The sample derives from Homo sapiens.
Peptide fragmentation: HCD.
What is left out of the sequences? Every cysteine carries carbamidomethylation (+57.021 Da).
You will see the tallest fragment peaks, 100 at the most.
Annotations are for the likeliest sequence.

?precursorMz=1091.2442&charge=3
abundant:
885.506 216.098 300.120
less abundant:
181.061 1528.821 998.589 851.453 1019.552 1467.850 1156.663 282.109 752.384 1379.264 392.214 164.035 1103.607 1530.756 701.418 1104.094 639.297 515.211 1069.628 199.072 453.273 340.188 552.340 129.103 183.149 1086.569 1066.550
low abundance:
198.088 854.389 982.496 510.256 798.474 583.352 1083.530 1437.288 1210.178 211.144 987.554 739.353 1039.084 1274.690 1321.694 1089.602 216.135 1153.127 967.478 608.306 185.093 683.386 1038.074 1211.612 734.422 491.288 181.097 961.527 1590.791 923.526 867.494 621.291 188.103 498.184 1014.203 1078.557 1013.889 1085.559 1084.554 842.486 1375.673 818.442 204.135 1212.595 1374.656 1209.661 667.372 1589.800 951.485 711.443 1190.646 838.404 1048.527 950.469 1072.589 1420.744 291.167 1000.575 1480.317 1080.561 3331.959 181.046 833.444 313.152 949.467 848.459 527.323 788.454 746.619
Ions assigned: [(204.135, "y2"), (291.167, "y3"), (392.214, "y4"), (491.288, "y5"), (701.418, "y7"), (788.454, "y8"), (885.506, "y9"), (998.589, "y10"), (1069.628, "y11"), (1156.663, "y12"), (1467.850, "y15"), (734.422, "y15 2+"), (798.474, "y16 2+"), (923.526, "y18 2+"), (987.554, "y20 2+"), (1038.074, "y21 2+"), (1103.607, "y22 2+"), (1153.127, "y23 2+"), (1209.661, "y24 2+"), (1379.264, "y27 2+"), (1528.821, "y30 2+"), (1019.552, "y30 3+"), (216.098, "b2"), (313.152, "b3"), (515.211, "b5"), (854.389, "b8"), (967.478, "b9"), (1066.550, "b10"), (951.485, "b18 2+"), (129.103, "y1-H2O"), (867.494, "y9-H2O"), (198.088, "b2-H2O"), (199.072, "b2-NH3"), (498.184, "b5-NH3"), (949.467, "b9-H2O"), (1048.527, "b10-H2O"), (188.103, "a2"), (1085.559, "precursor-NH3 3+"), (183.149, "int PL-CO"), (185.093, "int PS"), (211.144, "int PL"), (216.135, "int SK"), (282.109, "int PSD-H2O"), (300.120, "int PSD"), (340.188, "int PLE"), (453.273, "int PLEL"), (510.256, "int PSDPL"), (552.340, "int PLELV"), (639.297, "int PSDPLE"), (683.386, "int PLELVM"), (950.469, "b9-H2O isotope")]
Likeliest peptide: SQPSDPLELVMTGAYSKPTLSALPSPLVTSGK, 99%
PTMs: none | Error: +1.5 ppm | Protein: Leukocyte immunoglobulin-like receptor subfamily B member 4 (LILRB4, Q8NHJ6) | Protein's organism: Homo sapiens | Precursor neutral mass: 3270.711 Da